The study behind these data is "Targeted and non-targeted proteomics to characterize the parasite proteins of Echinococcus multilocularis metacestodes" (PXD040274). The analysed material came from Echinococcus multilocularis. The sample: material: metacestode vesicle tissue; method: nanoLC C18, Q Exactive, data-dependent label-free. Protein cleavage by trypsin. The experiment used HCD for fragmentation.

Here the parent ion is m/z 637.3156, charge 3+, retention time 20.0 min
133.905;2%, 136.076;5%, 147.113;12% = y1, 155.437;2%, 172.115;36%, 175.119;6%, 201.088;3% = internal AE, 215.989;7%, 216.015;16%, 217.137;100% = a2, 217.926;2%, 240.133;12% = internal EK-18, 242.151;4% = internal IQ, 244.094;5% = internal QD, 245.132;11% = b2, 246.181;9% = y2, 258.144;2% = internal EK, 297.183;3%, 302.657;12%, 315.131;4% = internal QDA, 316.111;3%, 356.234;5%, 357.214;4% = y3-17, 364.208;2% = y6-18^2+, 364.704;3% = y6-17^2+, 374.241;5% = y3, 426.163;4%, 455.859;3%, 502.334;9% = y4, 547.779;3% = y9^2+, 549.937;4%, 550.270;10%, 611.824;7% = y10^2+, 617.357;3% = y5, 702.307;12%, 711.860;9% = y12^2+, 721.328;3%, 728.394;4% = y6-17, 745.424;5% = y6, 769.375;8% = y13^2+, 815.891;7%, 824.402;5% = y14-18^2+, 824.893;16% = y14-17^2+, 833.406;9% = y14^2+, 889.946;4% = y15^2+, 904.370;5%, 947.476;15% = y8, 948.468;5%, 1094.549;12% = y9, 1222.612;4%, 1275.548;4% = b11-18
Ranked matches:
* MIQDAEKFSDQDKQVK [99%]
Elemental formula: C81H132N22O29S; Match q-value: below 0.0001; Residues the ladder does not order: A5-E6, S9-D10